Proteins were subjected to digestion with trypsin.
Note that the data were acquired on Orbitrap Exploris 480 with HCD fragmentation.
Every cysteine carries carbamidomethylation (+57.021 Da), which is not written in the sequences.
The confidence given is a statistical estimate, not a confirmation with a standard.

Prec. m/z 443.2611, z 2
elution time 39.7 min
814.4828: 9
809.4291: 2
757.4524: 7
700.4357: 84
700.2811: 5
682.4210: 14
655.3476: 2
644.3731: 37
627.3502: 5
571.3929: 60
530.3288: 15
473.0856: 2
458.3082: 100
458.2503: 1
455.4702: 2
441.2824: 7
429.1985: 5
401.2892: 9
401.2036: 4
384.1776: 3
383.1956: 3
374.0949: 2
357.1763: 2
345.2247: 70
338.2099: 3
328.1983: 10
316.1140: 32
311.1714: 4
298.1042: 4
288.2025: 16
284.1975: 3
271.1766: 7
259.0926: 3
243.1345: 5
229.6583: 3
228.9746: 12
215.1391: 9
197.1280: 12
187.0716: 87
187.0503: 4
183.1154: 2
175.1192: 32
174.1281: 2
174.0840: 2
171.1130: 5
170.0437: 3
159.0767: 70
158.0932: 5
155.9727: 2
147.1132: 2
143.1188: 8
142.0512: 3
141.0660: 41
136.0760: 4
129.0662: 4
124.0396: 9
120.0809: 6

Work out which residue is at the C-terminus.
Arginine [R].

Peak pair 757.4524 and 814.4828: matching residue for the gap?
Observed difference: 57.0304. Matching residue: glycine (G). Residue mass: 57.0215.

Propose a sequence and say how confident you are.
AGLNEILR
Certainty: high
Runners-up: n/a

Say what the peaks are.
b2 = 129.0662, y1-NH3 = 158.0932, y1 = 175.1192, y2-NH3 = 271.1766, y2 = 288.2025, y3 = 401.2892, y4 = 530.3288, y5-NH3 = 627.3502, y5 = 644.3731, y6 = 757.4524, y7 = 814.4828